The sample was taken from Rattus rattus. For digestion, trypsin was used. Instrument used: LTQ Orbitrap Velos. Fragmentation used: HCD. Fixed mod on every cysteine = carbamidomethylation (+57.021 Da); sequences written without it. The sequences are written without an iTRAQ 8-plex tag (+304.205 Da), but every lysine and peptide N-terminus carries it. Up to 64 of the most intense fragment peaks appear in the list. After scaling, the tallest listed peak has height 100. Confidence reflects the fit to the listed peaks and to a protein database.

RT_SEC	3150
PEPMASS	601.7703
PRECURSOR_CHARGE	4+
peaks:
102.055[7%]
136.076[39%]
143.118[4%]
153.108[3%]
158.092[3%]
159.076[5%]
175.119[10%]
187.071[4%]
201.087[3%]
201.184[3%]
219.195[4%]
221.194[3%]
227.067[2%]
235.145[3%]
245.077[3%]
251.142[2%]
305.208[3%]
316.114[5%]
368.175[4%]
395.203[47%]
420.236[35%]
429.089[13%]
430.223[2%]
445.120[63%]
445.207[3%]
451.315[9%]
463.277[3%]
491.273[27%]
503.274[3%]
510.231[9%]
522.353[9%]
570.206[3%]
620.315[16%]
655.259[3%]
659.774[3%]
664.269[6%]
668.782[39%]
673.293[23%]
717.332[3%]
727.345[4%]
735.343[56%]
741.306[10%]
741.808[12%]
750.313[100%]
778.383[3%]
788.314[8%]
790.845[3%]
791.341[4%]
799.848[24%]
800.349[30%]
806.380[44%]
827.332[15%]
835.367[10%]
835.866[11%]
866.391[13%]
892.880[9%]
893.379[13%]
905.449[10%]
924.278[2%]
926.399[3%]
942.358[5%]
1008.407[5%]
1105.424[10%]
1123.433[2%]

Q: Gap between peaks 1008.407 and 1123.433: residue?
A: Observed difference: 115.026. Matching residue: aspartate (D). Residue mass: 115.027.

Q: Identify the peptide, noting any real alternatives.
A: DAEDAVYGRDGYDYDGYR
Confidence: very strong, 99%

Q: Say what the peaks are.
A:
- 102.055: imm E
- 136.076: imm Y
- 158.092: y1-NH3
- 159.076: int. DA-CO
- 175.119: y1
- 187.071: int. DA
- 201.087: int. AE
- 227.067: int. ED-H2O
- 245.077: int. ED
- 305.208: intact tag
- 316.114: int. AED
- 395.203: y3
- 420.236: b1
- 463.277: a2
- 491.273: b2
- 510.231: y4
- 620.315: b3
- 659.774: y11-H2O++
- 668.782: y11++
- 673.293: y5
- 717.332: b4-H2O
- 727.345: b11++
- 735.343: b4
- 741.306: y12-H2O++
- 741.808: y12-NH3++
- 750.313: y12++
- 778.383: a5
- 788.314: y6
- 790.845: y13-H2O++
- 791.341: y13-NH3++
- 799.848: y13++
- 800.349: y13++ isotope
- 806.380: b5
- 835.367: y14++
- 835.866: y14++ isotope
- 866.391: b13++
- 892.880: y15++
- 893.379: y15++ isotope
- 905.449: b6
- 1008.407: y8
- 1105.424: y9-H2O
- 1123.433: y9